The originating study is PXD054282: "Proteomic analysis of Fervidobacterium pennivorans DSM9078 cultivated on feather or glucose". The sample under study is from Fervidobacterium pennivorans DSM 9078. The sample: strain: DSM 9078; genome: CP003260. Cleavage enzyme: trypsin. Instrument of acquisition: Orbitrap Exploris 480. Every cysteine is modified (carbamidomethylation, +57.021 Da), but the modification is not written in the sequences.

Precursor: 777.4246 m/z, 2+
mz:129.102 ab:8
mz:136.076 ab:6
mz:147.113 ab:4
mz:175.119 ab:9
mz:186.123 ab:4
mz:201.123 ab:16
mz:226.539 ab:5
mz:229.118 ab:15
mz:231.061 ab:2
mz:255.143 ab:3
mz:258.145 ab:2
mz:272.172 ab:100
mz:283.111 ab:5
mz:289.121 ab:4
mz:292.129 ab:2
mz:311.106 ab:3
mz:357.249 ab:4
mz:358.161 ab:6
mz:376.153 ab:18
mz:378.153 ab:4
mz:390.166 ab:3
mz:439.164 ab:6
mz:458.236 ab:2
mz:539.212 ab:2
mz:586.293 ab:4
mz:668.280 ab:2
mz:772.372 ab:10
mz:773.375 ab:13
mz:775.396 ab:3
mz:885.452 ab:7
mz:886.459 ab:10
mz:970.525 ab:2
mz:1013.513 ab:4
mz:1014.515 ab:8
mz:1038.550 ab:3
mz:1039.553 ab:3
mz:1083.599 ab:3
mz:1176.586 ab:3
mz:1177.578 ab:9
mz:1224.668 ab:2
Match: IDEILEENQLPIK
How sure: fairly confident
Chemical formula: C69H116N16O24
Precursor error: -0.1 ppm
Backbone bonds with an ion: 6 of 12
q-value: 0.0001
Protein: Serine--tRNA ligase (serS, H9U9M1)
Species: Fervidobacterium pennivorans
Stretches of unproven order: I1-D2, E6-L10, P11-I12
Matched peaks:
ion	m/z
a2+	201.123
b2+	229.118
y1-H2O+	129.102
b3+	358.161
y3+	357.249
y1+	147.113
y9+	1083.599
y8+	970.525